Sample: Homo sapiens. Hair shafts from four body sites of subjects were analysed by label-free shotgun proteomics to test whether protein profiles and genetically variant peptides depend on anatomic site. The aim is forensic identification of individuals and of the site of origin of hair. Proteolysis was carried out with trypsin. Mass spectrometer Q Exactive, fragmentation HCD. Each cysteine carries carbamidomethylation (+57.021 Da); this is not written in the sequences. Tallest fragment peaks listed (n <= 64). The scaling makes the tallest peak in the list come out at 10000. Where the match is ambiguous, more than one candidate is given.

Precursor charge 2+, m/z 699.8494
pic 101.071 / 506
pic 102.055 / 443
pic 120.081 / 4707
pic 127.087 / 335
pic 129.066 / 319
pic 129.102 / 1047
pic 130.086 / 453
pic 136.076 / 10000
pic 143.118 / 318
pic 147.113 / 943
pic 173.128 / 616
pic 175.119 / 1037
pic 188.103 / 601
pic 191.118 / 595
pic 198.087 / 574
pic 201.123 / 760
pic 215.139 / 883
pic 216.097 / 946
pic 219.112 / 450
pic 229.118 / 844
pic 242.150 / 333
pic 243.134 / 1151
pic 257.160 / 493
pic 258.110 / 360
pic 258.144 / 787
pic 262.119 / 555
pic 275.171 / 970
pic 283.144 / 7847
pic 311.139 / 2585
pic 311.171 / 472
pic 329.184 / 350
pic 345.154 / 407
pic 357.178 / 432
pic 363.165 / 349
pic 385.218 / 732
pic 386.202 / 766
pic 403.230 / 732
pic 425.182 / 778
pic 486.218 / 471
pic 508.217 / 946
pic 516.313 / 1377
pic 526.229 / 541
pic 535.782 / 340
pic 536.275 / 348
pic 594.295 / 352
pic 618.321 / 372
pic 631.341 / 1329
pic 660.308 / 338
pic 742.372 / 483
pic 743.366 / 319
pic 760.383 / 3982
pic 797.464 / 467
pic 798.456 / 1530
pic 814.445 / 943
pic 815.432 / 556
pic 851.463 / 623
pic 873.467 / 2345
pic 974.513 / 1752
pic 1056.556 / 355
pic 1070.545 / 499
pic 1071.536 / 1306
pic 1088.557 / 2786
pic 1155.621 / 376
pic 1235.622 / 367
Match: YFNTIEDLQQK
Probability correct: 99%
PTMs: none | Precursor error: +1.1 ppm | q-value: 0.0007 | Protein's organism: Homo sapiens | Neutral mass: 1397.684 Da | Residues the ladder does not order: none
Fragment matches: 147.113 -> y1; 275.171 -> y2; 403.230 -> y3; 516.313 -> y4; 631.341 -> y5; 760.383 -> y6; 873.467 -> y7; 974.513 -> y8; 1088.557 -> y9; 1235.622 -> y10; 618.321 -> y10²⁺; 311.139 -> b2; 425.182 -> b3; 526.229 -> b4; 129.102 -> y1-H2O; 130.086 -> y1-NH3; 257.160 -> y2-H2O; 258.144 -> y2-NH3; 385.218 -> y3-H2O; 386.202 -> y3-NH3; 742.372 -> y6-H2O; 1070.545 -> y9-H2O; 1071.536 -> y9-NH3; 535.782 -> y9-H2O²⁺; 508.217 -> b4-H2O; 283.144 -> a2; 188.103 -> internal NT-CO; 198.087 -> internal NT-H2O; 201.123 -> internal DL-CO; 215.139 -> internal TI; 216.097 -> internal NT; 229.118 -> internal DL; 242.150 -> internal LQ; 243.134 -> internal IE; 262.119 -> internal FN; 311.171 -> internal NTI-H2O; 329.184 -> internal NTI; 345.154 -> internal FNT-H2O; 357.178 -> internal DLQ; 363.165 -> internal FNT; 486.218 -> internal EDLQ; 101.071 -> imm Q; 102.055 -> imm E; 120.081 -> imm F; 136.076 -> imm Y